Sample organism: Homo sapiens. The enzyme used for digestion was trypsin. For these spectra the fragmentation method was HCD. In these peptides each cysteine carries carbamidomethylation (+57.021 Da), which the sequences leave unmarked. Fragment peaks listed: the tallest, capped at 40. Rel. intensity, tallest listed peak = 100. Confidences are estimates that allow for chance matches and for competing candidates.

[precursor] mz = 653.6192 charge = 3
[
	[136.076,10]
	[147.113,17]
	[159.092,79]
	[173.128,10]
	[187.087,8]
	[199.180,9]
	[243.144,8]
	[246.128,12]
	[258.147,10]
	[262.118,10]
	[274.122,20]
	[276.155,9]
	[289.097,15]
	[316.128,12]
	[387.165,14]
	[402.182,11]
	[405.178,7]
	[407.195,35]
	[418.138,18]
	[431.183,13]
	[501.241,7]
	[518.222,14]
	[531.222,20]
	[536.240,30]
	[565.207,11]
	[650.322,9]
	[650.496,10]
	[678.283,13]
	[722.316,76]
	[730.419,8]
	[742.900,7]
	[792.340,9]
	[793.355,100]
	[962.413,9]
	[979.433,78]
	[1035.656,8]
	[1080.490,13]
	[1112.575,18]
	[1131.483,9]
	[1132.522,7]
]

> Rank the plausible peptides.
ICQEFNSTWAWEMEK
Conf.: confident

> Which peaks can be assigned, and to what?
* 793.355 = y(6)
* 159.092 = W immonium
* 979.433 = y(7)
* 722.316 = y(5)
* 407.195 = y(3)
* 536.240 = y(4)
* 274.122 = b(2)
* 531.222 = b(4)
* 418.138 = int. CQE
* 147.113 = y(1)
* 289.097 = int. CQ
* 387.165 = int. AWE
* 1080.490 = y(8)
* 316.128 = int. WE
* 246.128 = a(2)
* 402.182 = b(3)
* 565.207 = int. CQEF
* 258.147 = y(2)-H2O
* 262.118 = int. FN
* 276.155 = y(2)
* 792.340 = b(6)
* 405.178 = int. QEF